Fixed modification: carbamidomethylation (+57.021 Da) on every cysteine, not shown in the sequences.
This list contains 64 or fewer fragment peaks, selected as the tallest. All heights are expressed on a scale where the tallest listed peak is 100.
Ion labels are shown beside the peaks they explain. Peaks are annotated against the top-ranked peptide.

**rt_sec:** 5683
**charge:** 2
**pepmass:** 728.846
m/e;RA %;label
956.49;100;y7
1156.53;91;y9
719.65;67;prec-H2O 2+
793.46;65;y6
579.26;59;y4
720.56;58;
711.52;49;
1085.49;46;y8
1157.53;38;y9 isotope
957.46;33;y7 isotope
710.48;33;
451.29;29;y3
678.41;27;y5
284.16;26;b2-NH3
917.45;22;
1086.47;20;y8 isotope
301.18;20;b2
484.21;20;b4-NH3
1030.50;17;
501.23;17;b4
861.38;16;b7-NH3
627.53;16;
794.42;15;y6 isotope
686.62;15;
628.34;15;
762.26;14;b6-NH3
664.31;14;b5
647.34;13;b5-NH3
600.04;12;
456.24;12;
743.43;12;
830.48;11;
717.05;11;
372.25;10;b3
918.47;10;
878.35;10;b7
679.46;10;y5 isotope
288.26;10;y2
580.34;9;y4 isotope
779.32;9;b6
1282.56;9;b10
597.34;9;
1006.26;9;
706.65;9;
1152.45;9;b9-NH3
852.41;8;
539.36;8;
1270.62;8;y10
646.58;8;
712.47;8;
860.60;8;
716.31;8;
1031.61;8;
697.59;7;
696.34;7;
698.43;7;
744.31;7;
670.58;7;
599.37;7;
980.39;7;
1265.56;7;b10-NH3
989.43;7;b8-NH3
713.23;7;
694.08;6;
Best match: WNAEYDVQYLR [near certain]
Mods: none; Elemental formula: C67H93N17O20; Monoisotopic mass: 1455.6783 Da; Intensity explained: 66%; Order not shown by the fragments: none

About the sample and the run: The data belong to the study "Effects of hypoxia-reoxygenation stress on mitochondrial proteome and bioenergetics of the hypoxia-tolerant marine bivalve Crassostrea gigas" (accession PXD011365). Taxonomy: Magallana gigas. The sample: material: gill mitochondria; extract: phosphoprotein-enriched mitochondrial proteins. Enzymatic digestion was performed using trypsin. Dissociation method: CID. The fragment scans are low resolution (about ±0.5 m/z).